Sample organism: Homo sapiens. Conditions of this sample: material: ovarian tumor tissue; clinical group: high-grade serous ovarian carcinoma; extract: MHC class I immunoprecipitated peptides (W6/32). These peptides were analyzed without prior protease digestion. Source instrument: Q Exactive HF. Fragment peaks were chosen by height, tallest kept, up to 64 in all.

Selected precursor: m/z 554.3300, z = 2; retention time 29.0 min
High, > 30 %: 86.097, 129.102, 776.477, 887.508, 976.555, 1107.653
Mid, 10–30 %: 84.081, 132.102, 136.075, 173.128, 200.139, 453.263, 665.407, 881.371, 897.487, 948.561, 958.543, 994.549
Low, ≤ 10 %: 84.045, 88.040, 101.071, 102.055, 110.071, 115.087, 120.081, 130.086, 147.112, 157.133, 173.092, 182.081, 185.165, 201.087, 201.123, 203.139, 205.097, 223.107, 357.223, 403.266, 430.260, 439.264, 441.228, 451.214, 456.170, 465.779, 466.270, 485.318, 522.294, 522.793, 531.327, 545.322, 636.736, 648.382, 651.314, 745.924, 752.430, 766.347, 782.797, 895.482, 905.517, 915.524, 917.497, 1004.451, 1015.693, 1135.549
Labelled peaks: y1 132.102 | y2 203.139 | b2 201.123 | b3 357.223 | b4 485.318 | b5 648.382 | b6 776.477 | b7 905.517 | b7 2+ 453.263 | b8 976.555 | b7-H2O 887.508 | b8-H2O 958.543 | a2 173.128 | a8 948.561 | p-H2O 2+ 545.322 | p 1107.653 | EA-CO internal 173.092 | EA internal 201.087 | imm. E-H2O 84.045 | imm. K-NH3 84.081 | imm. L/I 86.097 | imm. E 102.055 | imm. Y 136.075
Proposed sequence: SLRKYKEAL
Match probability: 99%
Elemental formula: C50H86N14O14
Theoretical neutral mass: 1106.6448 Da
Precursor mass error: +0.6 ppm
Intensity explained: 65%
Backbone bonds with an ion: 7 of 8
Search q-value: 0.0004
Taxon: Homo sapiens
Observed mass: 1106.645 Da